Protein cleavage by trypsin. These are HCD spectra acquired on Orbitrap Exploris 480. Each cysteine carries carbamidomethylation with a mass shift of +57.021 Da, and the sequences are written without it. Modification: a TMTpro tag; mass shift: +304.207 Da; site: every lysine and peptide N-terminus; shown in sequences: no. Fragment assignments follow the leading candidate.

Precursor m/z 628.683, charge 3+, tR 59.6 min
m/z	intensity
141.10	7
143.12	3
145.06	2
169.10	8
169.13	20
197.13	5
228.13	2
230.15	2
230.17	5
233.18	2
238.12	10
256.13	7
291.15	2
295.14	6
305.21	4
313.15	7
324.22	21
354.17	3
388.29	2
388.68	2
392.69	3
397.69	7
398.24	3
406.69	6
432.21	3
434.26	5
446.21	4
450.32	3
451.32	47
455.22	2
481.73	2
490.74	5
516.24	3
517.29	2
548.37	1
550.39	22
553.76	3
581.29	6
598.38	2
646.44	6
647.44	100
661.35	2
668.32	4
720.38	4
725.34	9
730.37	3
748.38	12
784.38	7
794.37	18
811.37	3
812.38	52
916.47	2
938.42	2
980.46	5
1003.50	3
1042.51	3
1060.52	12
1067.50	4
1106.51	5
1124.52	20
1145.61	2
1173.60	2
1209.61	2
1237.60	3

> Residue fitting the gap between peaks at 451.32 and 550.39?
The separation is 99.07, consistent with valine (V) at residue mass 99.07.

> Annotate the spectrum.
451.32 -> y1; 550.39 -> y2; 647.44 -> y3; 324.22 -> y3++; 434.26 -> b1; 581.29 -> b2; 668.32 -> b3; 725.34 -> b4; 812.38 -> b5; 980.46 -> b7; 1067.50 -> b8; 1124.52 -> b9; 1237.60 -> b10; 517.29 -> b2-CH4SO; 661.35 -> b4-CH4SO; 748.38 -> b5-CH4SO; 794.37 -> b5-H2O; 916.47 -> b7-CH4SO; 1003.50 -> b8-CH4SO; 1060.52 -> b9-CH4SO; 1106.51 -> b9-H2O; 1173.60 -> b10-CH4SO; 784.38 -> a5; 1209.61 -> a10; 141.10 -> int PA-CO; 145.06 -> int SG; 169.10 -> int PA; 169.13 -> int PV-CO; 197.13 -> int PV; 238.12 -> int SPA-H2O; 256.13 -> int SPA; 313.15 -> int GSPA; 305.21 -> tag ion

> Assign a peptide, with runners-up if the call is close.
- EM(ox)SGSPASGIPVK: 99%

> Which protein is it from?
Complement C4-A (C4A, P0C0L4), residues 392 to 404 (not unique: other genes encoding it, 1).

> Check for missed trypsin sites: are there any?
Missed cleavages: none.

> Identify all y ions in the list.
y1, y2 and y3.